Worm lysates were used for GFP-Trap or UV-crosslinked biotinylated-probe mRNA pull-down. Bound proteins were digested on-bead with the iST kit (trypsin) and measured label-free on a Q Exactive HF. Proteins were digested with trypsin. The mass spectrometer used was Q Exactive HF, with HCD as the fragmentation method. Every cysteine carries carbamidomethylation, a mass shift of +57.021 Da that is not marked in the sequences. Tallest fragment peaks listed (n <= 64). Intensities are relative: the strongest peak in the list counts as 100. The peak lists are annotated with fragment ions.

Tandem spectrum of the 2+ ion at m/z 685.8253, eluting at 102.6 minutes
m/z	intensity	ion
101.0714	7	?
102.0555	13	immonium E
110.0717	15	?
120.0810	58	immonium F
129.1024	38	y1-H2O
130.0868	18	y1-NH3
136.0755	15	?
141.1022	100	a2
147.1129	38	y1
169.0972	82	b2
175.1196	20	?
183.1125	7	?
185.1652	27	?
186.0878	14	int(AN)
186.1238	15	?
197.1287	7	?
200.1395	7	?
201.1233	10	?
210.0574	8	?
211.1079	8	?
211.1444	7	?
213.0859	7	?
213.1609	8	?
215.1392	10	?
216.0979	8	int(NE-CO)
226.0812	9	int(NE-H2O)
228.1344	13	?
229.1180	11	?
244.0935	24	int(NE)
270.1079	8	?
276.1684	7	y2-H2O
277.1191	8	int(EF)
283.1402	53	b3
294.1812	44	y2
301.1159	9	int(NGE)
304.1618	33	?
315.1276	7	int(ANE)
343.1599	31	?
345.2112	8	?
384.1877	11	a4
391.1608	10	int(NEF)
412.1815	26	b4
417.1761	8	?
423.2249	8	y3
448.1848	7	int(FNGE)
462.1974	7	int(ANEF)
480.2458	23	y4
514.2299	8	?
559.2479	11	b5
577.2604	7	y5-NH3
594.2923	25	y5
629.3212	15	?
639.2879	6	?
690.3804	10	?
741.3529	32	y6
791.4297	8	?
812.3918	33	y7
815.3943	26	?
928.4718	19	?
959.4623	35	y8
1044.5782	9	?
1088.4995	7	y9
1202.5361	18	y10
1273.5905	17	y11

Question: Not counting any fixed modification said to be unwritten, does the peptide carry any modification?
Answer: No modification to report.

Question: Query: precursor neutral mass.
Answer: Applying (m/z − 1.00728) × 2 yields 1369.636 Da.

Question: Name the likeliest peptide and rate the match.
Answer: PANEFAFNGEFK (confidence 99%)

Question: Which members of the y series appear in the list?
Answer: y1, y2, y3, y4, y5, y6, y7, y8, y9, y10 and y11.

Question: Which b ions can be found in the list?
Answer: b2, b3, b4 and b5.

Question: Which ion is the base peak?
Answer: Identity of m/z 141.1022: a2 - the first 2 residues (PA), charge 1+, minus CO.